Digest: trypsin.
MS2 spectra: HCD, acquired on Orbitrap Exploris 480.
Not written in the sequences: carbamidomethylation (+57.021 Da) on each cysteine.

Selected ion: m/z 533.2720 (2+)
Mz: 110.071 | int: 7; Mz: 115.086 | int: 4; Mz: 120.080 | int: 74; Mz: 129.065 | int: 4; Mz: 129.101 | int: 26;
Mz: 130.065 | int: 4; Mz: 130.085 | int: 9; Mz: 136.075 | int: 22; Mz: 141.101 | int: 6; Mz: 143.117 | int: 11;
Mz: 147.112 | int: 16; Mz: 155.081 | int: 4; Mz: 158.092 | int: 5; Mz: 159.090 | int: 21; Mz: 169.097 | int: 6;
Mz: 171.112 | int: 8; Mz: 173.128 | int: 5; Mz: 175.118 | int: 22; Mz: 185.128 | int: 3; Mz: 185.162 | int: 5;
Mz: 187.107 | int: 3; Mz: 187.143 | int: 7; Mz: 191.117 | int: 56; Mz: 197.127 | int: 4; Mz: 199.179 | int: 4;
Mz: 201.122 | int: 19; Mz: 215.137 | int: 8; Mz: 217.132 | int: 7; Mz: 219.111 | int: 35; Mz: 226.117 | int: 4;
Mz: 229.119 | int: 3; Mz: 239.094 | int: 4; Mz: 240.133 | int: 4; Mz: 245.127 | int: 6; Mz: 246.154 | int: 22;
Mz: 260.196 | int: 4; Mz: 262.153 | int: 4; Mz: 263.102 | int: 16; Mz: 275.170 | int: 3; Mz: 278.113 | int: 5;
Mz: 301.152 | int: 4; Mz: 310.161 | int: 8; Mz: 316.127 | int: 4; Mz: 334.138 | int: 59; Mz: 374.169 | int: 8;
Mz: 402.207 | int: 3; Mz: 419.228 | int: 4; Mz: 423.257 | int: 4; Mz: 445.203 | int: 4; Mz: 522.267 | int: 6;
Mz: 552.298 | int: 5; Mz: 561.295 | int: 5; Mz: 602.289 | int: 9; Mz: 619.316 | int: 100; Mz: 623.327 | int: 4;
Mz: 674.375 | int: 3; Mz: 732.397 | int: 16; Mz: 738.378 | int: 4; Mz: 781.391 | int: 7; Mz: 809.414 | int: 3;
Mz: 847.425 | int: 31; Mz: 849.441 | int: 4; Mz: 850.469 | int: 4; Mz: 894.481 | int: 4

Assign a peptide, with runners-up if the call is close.
AFDIPFEAR
Certainty: high

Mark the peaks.
619.32 = y5+, 120.08 = imm. F, 334.14 = b3+, 191.12 = a2+, 219.11 = b2+, 847.43 = y7+, 246.15 = y2+, 175.12 = y1+, 201.12 = int(DI-CO), 263.10 = int(FD), 732.40 = y6+, 602.29 = y5-NH3+, 374.17 = int(PFE), 310.16 = y5++, 217.13 = int(PF-CO), 245.13 = int(PF), 522.27 = y4+, 158.09 = y1-NH3+, 316.13 = b3-H2O+, 301.15 = y5-H2O++, 445.20 = int(PFEA), 229.12 = int(DI)

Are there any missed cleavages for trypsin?
None present.

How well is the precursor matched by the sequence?
Computed m/z 533.2718, giving +0.3 ppm error.

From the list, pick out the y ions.
y1, y2, y4, y5, y6 and y7.